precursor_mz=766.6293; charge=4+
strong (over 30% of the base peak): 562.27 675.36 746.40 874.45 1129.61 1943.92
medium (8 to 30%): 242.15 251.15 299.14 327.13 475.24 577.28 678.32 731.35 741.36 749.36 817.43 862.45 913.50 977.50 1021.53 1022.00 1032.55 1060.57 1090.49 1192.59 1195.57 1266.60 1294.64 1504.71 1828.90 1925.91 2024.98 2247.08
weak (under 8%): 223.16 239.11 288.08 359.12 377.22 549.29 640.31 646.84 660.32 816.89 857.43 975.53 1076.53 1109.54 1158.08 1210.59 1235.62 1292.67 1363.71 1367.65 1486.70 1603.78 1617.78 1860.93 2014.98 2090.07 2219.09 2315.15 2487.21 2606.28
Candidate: YYLHTAPEDLTGRDPVDVFGAALSHYR (firm)
PTMs: none | Bond coverage: 17 of 26 | Species: Streptomyces rimosus
Interpreted peaks: 1943.92 = b17 | 874.45 = y8 | 746.40 = y6 | 675.36 = y5 | 562.27 = y4 | 817.43 = y7 | 1022.00 = b18++ | 1925.91 = b17-H2O | 1021.53 = y9 | 1090.49 = b9 | 749.36 = b6 | 2247.08 = b20 | 299.14 = a2 | 251.15 = LH internal | 678.32 = b5 | 731.35 = b6-H2O | 2024.98 = b18-H2O | 1828.90 = b16 | 327.13 = b2 | 475.24 = y3 | 577.28 = b4 | 2606.28 = y24-H2O | 857.43 = y8-NH3 | 816.89 = b14++ | 1158.08 = y21++ | 549.29 = a4 | 1860.93 = y17 | 223.16 = LH-CO internal | 1235.62 = y11 | 239.11 = HT internal | 660.32 = b5-H2O | 2219.09 = a20 | 1109.54 = y20++ | 2315.15 = y21 | 2487.21 = y23

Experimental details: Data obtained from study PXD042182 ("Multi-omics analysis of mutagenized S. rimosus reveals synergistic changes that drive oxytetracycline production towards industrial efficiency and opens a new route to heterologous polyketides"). The biological source of the sample is Streptomyces rimosus subsp. rimosus. Glass-bead lysis in ammonium bicarbonate, trifluoroethanol, DTT/iodoacetamide, trypsin digestion, SepPak cleanup; nanoLC C18 67 min gradient on Q Exactive Plus, data-dependent top 10 HCD; MaxQuant label-free quantification. Conditions of this sample: material: cells. Digestion protease: trypsin. Peaks come from MaxQuant's processed lists, in which most multiply charged fragments are given as 1+.